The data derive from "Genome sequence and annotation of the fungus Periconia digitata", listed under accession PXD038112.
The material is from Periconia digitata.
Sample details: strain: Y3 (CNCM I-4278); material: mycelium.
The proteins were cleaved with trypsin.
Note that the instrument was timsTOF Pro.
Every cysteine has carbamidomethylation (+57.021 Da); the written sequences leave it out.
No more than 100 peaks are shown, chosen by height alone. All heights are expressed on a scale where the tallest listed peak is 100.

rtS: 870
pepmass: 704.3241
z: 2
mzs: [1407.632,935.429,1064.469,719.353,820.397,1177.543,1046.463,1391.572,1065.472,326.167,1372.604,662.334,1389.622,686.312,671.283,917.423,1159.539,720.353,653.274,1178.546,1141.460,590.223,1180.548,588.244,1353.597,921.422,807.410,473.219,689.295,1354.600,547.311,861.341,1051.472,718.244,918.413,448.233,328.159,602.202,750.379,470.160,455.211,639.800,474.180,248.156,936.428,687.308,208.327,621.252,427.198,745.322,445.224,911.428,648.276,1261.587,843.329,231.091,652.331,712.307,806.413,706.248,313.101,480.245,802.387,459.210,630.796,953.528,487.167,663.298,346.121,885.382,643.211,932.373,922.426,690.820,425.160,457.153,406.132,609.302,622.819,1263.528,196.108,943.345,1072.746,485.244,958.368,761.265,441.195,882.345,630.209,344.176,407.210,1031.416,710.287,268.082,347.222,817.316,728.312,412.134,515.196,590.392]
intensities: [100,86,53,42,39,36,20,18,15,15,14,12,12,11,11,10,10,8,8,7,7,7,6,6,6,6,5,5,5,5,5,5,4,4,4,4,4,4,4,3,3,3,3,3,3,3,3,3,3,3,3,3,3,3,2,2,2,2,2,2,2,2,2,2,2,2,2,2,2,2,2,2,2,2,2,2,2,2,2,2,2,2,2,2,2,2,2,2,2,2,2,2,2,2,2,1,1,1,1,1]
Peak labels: 1407.632: precursor, 935.429: y9, 1064.469: y10, 719.353: y7, 820.397: y8, 1177.543: y11, 1046.463: y10-H2O, 1065.472: y10 isotope, 326.167: b3-H2O, 662.334: y6, 671.283: b6-H2O, 917.423: y9-H2O, 1159.539: y11-H2O, 720.353: y7 isotope, 1178.546: y11 isotope, 588.244: b5, 473.219: b4, 689.295: b6, 547.311: y5, 861.341: b8, 918.413: y9-NH3, 455.211: b4-H2O, 639.800: y12 2+, 248.156: y2, 936.428: y9 isotope, 445.224: a4, 1261.587: y12-NH3, 843.329: b8-H2O, 231.091: b2, 802.387: y8-H2O, 459.210: y9-H2O 2+, 630.796: y12-H2O 2+, 346.121: int. EDT, 932.373: b9, 344.176: b3, 347.222: y3, 728.312: b7-H2O
Rank 1: ETIEDTGDAEVTK
Certainty: 99%
PTMs: none | Elemental formula: C57H94N14O27 | Calculated mass: 1406.6413 Da | Error: -5.4 ppm | Intensity explained: 71% | Protein's organism: Periconia digitata | Order not shown by the fragments: T12-K13